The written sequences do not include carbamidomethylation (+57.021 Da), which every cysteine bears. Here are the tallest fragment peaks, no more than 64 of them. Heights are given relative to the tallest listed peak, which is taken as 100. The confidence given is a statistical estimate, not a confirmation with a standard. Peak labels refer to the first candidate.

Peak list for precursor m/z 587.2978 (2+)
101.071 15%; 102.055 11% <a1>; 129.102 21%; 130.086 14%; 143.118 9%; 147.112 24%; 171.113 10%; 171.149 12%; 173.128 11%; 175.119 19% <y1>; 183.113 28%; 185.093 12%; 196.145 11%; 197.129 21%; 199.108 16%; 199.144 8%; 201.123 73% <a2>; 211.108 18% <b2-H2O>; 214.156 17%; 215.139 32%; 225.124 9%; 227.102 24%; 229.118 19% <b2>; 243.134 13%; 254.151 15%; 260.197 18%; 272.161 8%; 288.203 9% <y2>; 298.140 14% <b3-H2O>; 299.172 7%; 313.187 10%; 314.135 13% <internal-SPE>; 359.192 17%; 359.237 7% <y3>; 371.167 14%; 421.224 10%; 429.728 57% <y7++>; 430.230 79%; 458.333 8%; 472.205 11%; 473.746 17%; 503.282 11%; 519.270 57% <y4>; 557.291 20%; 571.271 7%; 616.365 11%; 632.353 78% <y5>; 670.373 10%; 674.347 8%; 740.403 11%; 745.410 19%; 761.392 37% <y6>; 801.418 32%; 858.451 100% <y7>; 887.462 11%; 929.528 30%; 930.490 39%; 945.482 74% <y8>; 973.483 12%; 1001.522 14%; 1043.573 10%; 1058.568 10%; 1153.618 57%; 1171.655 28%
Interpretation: EVSPELCALR
Confidence in the match: 0.99
PTMs: only the fixed ones | Chemical formula: C49H84N14O17S | Precursor mass error: -4.2 ppm | Bonds covered: 8 of 9 | Organism: Drosophila melanogaster | Order not fixed by the main ion series: E1-V2
Likely also present: VATVMLPTPDK [z=2] - y1 at 147.112, b2 at 171.113, b3 at 272.161, y3 at 359.192, y5 at 557.291, y6 at 670.373, y7 at 801.418

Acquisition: The sample was taken from Drosophila melanogaster. Sample conditions: strain: w1118; material: sperm from seminal vesicles; time: 7 days old; medium: cornmeal medium. Cleavage enzyme: trypsin. What were the spectra measured on? Q Exactive.